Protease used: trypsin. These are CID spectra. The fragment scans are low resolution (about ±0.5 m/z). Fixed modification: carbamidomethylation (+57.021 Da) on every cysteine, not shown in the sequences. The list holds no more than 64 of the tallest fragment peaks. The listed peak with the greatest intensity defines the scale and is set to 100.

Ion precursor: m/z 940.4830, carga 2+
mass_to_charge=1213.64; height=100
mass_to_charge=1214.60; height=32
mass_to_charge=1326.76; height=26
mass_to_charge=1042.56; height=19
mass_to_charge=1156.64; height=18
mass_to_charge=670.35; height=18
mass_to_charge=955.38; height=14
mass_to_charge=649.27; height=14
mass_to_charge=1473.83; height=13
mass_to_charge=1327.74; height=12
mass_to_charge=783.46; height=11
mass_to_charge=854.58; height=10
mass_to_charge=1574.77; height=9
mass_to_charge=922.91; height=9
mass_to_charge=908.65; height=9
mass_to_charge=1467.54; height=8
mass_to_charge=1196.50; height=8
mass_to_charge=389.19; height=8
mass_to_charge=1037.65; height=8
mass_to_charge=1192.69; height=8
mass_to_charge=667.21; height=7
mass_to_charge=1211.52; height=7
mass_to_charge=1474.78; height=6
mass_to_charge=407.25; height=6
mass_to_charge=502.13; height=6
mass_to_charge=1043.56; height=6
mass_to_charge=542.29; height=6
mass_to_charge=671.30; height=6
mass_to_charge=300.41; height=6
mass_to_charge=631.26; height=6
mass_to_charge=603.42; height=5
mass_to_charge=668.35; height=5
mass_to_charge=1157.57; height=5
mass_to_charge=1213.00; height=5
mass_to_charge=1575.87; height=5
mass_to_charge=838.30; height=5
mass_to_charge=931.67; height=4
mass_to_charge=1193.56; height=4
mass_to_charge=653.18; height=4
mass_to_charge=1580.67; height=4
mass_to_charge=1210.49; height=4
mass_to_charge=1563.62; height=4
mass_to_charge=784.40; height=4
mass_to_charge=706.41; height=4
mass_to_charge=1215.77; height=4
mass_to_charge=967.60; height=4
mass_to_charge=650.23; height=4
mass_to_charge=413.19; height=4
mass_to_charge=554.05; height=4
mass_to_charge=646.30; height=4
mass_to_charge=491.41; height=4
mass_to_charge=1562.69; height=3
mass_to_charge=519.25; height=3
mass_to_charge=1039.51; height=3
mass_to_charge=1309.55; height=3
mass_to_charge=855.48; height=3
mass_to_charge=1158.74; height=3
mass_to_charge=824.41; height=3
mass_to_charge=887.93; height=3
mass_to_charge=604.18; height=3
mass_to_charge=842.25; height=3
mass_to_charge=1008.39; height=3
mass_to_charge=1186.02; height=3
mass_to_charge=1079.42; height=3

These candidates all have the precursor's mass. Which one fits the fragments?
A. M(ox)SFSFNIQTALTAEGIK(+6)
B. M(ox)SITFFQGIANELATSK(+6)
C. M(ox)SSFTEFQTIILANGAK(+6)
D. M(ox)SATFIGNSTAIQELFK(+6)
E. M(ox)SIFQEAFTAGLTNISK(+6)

Choice D (M(ox)SATFIGNSTAIQELFK(+6)). A count of matched b and y ions gives 3 for A, 0 for B, 1 for C, 20 for D and 0 for E.

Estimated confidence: high, 99%
Marked peaks: 413.19 (y3); 542.29 (y4); 670.35 (y5); 783.46 (y6); 854.58 (y7); 955.38 (y8); 1042.56 (y9); 1156.64 (y10); 1213.64 (y11); 1326.76 (y12); 1473.83 (y13); 1574.77 (y14); 407.25 (b4); 667.21 (b6); 838.30 (b8); 1210.49 (b12); 1467.54 (b14); 1580.67 (b15); 389.19 (b4-18); 649.27 (b6-18); 706.41 (b7-18); 1008.39 (b10-18); 1079.42 (b11-18); 1192.69 (b12-18); 1562.69 (b15-18); 671.30 (y5 isotope); 784.40 (y6 isotope); 855.48 (y7 isotope); 1043.56 (y9 isotope); 1157.57 (y10 isotope); 1214.60 (y11 isotope); 1327.74 (y12 isotope); 1474.78 (y13 isotope); 1575.87 (y14 isotope)